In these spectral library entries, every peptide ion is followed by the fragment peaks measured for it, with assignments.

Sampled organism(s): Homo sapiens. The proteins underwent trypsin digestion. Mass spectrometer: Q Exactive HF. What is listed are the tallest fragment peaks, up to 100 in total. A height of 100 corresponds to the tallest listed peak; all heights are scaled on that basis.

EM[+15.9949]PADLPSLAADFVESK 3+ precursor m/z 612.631
129.102 [83] y_1-H2O
129.111 [9]
130.087 [28] y_1-NH3
136.076 [37]
142.123 [17]
143.118 [19]
147.113 [37] y_1
155.118 [9]
157.098 [13]
157.134 [11]
159.113 [16]
167.081 [56]
169.098 [13]
171.112 [10]
171.150 [26]
173.093 [16] y_3-H2O^2+
175.119 [19]
185.093 [22]
185.129 [13]
185.166 [10]
187.109 [15]
187.145 [27]
191.121 [8]
195.077 [12]
196.061 [28]
197.129 [15]
197.166 [9]
201.087 [15]
201.123 [14]
204.136 [10]
213.088 [12] b_2-CH4SO
215.140 [14]
219.151 [10]
226.083 [24]
234.146 [44] y_2
243.135 [13]
245.131 [10]
247.146 [11]
258.111 [14]
259.076 [32] b_2-H2O
277.086 [24] b_2
278.078 [23]
280.167 [11]
283.144 [9]
284.124 [100] int. PAD
284.172 [11]
302.423 [26]
334.140 [19] int. ADF
342.093 [9]
345.178 [25] y_3-H2O
358.165 [15]
359.156 [10]
361.113 [11]
362.118 [24]
363.187 [27] y_3
369.213 [23] int. PSLA
379.126 [32]
379.200 [12]
380.127 [40]
392.166 [13]
397.209 [36] int. PADL
407.121 [21]
408.122 [40]
433.210 [11] int. ADFV
462.256 [20] y_4
475.205 [22]
499.134 [20]
542.192 [31] b_5-H2O
560.202 [19] b_5
563.286 [17]
566.212 [20]
567.207 [21]
581.294 [16] int. PADLPS
609.318 [44] y_5
633.300 [15]
655.278 [21] b_6-H2O
673.284 [89] b_6
724.351 [47] y_6
746.382 [11]
778.355 [19] y_7-NH3
795.385 [77] y_7
809.454 [15]
839.359 [20] b_8-H2O
840.343 [12]
857.370 [24] b_8
866.426 [75] y_8
951.445 [23]
979.500 [20] y_9
980.522 [15]
999.465 [10]
1066.543 [22] y_10
1145.595 [16] y_11-H2O
1163.610 [9]
Posterior probability: 99%